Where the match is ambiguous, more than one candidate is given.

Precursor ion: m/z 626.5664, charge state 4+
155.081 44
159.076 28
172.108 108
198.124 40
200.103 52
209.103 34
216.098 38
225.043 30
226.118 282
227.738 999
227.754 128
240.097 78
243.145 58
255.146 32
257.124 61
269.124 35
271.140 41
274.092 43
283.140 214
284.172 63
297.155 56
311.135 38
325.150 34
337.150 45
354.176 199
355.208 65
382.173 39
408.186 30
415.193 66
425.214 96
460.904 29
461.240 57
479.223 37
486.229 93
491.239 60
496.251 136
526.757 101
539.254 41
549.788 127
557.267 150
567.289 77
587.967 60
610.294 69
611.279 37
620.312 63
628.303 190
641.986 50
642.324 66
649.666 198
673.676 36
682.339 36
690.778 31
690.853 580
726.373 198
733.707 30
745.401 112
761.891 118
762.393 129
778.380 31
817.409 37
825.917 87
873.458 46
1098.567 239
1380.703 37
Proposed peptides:
  ASQQAAAPQQAAPGQPQQGSFVAHK (prob. 99%)
PTMs: none; Chemical formula: C107H167N35O35; Calculated monoisotopic mass: 2502.2364 Da; Error: +0.0 ppm; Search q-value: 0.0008; Precursor neutral mass: 2502.236 Da
Assignments:
int. PG	155.081
b2+	159.076
int. QA-CO	172.108
int. PQ-CO	198.124
int. QA	200.103
int. AH	209.103
int. SQ	216.098
int. PQ	226.118
int. QQ	257.124
b3-H2O+	269.124
int. QAA	271.140
int. PGQ	283.140
y2+	284.172
int. APQ	297.155
int. PQQ	354.176
y3+	355.208
b4+	415.193
int. APQQ	425.214
y13+++	460.904
b5+	486.229
int. PQQAA	496.251
b6-H2O+	539.254
y10++	549.788
b6+	557.267
b7-H2O+	610.294
b7-NH3+	611.279
b7+	628.303
y12++	642.324
y19+++	649.666
y13-NH3++	682.339
y13++	690.853
y14++	726.373
y7+	745.401
y15++	761.891
y15++ isotope	762.393
y16-NH3++	817.409
y16++	825.917
y8+	873.458
y10+	1098.567
y13+	1380.703

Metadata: The sample was digested using trypsin. MS/MS fragmentation: HCD.